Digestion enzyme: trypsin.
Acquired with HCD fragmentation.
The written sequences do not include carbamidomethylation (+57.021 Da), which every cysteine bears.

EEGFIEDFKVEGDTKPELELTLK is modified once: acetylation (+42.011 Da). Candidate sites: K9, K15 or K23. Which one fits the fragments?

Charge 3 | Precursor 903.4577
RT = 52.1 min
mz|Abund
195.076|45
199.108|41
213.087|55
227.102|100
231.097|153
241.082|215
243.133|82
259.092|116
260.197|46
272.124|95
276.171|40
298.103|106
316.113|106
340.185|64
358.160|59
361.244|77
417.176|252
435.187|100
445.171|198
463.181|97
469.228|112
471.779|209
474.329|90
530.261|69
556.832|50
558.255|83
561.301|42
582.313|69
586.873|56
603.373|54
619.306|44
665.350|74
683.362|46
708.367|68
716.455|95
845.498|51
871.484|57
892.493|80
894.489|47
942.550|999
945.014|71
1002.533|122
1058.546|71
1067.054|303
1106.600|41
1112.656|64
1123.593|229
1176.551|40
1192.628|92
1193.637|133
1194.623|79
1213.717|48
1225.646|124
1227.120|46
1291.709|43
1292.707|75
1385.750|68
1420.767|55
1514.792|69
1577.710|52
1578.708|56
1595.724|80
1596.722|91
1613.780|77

Take y9 at 1112.656, y12 at 1385.750 and y13 at 1514.792: this evidence fits K15 and not K9. Supporting ion data: y8^2+ at 471.779, y6 at 716.455 and y8 at 942.550. Fit: K15, not K23. With the modification at K15, the peptide reads EEGFIEDFKVEGDTK(ac)PELELTLK.

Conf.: very likely, 90%
Fragment ions:
199.108 → internal-PE-CO
227.102 → internal-PE
231.097 → a2
241.082 → b2-H2O
243.133 → internal-IE
259.092 → b2
260.197 → y2
276.171 → internal-FK
298.103 → b3-H2O
316.113 → b3
340.185 → internal-PEL
358.160 → internal-IED
361.244 → y3
435.187 → a4
445.171 → b4-H2O
463.181 → b4
469.228 → internal-PELE
471.779 → y8^2+
474.329 → y4
556.832 → y9^2+
558.255 → b5-H2O
582.313 → internal-PELEL
603.373 → y5
683.362 → internal-PELELT
716.455 → y6
845.498 → y7
871.484 → y15^2+
942.550 → y8
945.014 → y16^2+
1002.533 → y17^2+
1058.546 → y18-NH3^2+
1067.054 → y18^2+
1112.656 → y9
1123.593 → y19^2+
1176.551 → b10-H2O
1225.646 → y21^2+
1385.750 → y12
1514.792 → y13
1578.708 → b14-H2O